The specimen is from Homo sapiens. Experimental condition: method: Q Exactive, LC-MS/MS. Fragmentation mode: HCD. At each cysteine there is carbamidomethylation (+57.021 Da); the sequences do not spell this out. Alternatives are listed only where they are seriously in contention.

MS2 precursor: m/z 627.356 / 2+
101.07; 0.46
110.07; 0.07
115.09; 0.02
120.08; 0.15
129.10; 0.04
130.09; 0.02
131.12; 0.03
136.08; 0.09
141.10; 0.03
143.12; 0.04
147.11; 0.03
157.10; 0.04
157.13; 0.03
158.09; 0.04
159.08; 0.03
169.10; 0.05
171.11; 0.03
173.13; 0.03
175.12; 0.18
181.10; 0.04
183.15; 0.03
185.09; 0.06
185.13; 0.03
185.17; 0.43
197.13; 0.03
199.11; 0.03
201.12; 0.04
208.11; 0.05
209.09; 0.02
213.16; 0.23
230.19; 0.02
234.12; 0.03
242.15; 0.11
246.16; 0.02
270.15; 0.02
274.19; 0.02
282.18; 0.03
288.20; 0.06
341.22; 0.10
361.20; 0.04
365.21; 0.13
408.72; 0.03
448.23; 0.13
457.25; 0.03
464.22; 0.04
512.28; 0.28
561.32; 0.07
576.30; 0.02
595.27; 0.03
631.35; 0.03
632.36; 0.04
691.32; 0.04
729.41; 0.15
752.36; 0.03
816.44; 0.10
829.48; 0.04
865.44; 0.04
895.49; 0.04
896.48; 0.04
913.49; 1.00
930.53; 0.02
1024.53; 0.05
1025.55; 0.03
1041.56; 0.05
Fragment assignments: 101.07 is immonium Q; 141.10 is int. PA-CO; 157.10 is int. PS-CO; 157.13 is int. AL-CO; 158.09 is y1-NH3; 169.10 is int. PA; 173.13 is int. LS-CO; 175.12 is y1; 185.09 is int. PS; 185.13 is int. AL; 185.17 is a2; 201.12 is int. LS; 213.16 is b2; 242.15 is int. LQ; 282.18 is int. PAL; 341.22 is b3; 361.20 is y2; 365.21 is y6 2+; 408.72 is y7 2+; 448.23 is y3; 457.25 is y8 2+; 512.28 is y9-H2O 2+; 561.32 is y4; 632.36 is y5; 729.41 is y6; 816.44 is y7; 895.49 is y8-H2O; 913.49 is y8; 1024.53 is y9-NH3; 1041.56 is y9
Shortlist:
1) VLQPSPALSWR (confidence 99%)
Modifications: none
Formula: C58H92N16O15
Matched intensity: 75%
Backbone bonds with an ion: 9 of 10
Taxon: Homo sapiens
Neutral mass: 1252.697 Da
Order taken from the database: V1-L2